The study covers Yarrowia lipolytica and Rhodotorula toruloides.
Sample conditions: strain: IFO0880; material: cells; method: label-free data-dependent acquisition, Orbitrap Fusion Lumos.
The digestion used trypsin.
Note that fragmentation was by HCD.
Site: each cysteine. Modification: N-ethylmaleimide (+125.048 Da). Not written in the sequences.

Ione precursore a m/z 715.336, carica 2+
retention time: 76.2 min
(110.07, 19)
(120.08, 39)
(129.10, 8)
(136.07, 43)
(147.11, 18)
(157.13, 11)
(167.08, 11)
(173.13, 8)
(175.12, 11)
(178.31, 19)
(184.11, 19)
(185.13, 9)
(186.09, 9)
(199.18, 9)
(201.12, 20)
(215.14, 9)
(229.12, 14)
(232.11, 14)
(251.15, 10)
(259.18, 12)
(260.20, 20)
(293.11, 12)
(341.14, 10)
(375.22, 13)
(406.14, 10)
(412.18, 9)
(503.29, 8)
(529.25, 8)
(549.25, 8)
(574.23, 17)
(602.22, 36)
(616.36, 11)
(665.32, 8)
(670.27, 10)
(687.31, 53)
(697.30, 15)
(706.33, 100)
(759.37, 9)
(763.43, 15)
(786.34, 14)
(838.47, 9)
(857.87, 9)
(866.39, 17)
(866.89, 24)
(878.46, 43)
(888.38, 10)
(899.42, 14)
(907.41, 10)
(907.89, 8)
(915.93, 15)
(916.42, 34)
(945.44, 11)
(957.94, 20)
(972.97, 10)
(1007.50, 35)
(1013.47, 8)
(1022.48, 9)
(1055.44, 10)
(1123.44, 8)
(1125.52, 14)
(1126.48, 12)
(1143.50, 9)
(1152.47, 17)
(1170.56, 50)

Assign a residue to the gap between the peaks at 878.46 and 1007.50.
That is a gap of 129.04, so it matches glutamate (E) (residue mass 129.04).

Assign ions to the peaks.
120.08 [imm F], 129.10 [y1-H2O], 136.07 [imm Y], 147.11 [y1], 201.12 [DL-CO internal], 229.12 [DL internal], 232.11 [a2], 260.20 [y2], 293.11 [YE internal], 375.22 [y3], 406.14 [b3-NH3], 503.29 [y4], 616.36 [y5], 706.33 [p-H2O 2+], 763.43 [y6], 878.46 [y7], 1007.50 [y8], 1055.44 [b8], 1152.47 [b9-H2O], 1170.56 [y9]

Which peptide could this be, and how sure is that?
QMYEDFLQDLK
Certainty: very high, 99%
Next best: none

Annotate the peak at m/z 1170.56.
The ion y9 gives the peak at m/z 1170.56; it corresponds to the last 9 residues (YEDFLQDLK), charge 1+.

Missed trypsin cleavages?
The peptide contains none.

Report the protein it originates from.
D-aminoacyl-tRNA deacylase (AAT19DRAFT_12619, A0A2T0AGQ5, Rhodotorula toruloides), residues 108 to 118; it is shared, with other genes numbering 2.

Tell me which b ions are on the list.
b8.